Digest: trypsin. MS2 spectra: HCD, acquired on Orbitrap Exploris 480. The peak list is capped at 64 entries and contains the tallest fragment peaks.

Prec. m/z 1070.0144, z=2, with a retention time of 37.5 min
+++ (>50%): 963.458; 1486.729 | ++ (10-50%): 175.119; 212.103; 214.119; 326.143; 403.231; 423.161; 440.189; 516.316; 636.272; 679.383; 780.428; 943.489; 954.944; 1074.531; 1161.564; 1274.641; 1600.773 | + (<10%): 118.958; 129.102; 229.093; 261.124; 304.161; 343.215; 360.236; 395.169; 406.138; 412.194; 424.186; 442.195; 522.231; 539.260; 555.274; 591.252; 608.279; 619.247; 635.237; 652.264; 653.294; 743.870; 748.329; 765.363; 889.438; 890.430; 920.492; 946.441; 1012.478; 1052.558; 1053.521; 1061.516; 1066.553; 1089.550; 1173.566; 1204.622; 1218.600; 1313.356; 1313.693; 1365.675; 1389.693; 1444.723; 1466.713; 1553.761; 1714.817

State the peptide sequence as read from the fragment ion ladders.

With m/z 1070.0144 and charge 2+, the precursor has a neutral mass of 2138.014 Da.

y-ion ladder, read starting at the C-terminus, from H2O plus a proton (19.018):
y1 175.119: +156.101 = R
y2 304.161: +129.042 = E
y3 403.231: +99.070 = V
y4 516.316: +113.085 = L/I
y5 679.383: +163.067 = Y
y6 780.428: +101.045 = T
y7 943.489: +163.061 = Y
y8 1074.531: +131.042 = M
y9 1161.564: +87.033 = S
y10 1274.641: +113.077 = L/I
y12 1486.729: +212.088 = possibly D + P (order not shown)
y13 1600.773: +114.044 = N
y14 1714.817: +114.044 = N
How far from the last y ion to MH+? 424.20 = a stretch of undetermined residues

b ions: N-terminus first, starting mass one proton (1.007):
b2 214.119: +213.112 = possibly G + R, or N + V (order not shown)
b(n) 539.260: +325.141 = a stretch of undetermined residues
b(n) 653.294: +114.034 = N

The complement of y 1714.817 lies 211.09 from b 214.119: possibly N + P (order not shown)

That gives (213.112 Da)(211.09 Da)NN(212.088 Da)LSMYTYLVER; these steps do not settle the rest. Leu and Ile weigh the same, so both are written L.

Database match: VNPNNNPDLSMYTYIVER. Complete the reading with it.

213.112 = VN (calculated 213.111)
211.09 = PN (calculated 211.096)
212.088 = PD (calculated 212.080)
Its calculated mass is 2138.010 Da, and the precursor gives 2138.014.

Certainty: 0.99
Identified fragments:
175.119  y1
304.161  y2
403.231  y3
516.316  y4
679.383  y5
780.428  y6
943.489  y7
1074.531  y8
1161.564  y9
1274.641  y10
1389.693  y11
1486.729  y12
743.870  y12^2
1600.773  y13
1714.817  y14
963.458  y16^2
214.119  b2
539.260  b5
653.294  b6
954.944  y16-17^2
522.231  b5-17
636.272  b6-17
1061.516  prec-17^2
212.103  internal NP
229.093  internal NN
440.189  internal NPNN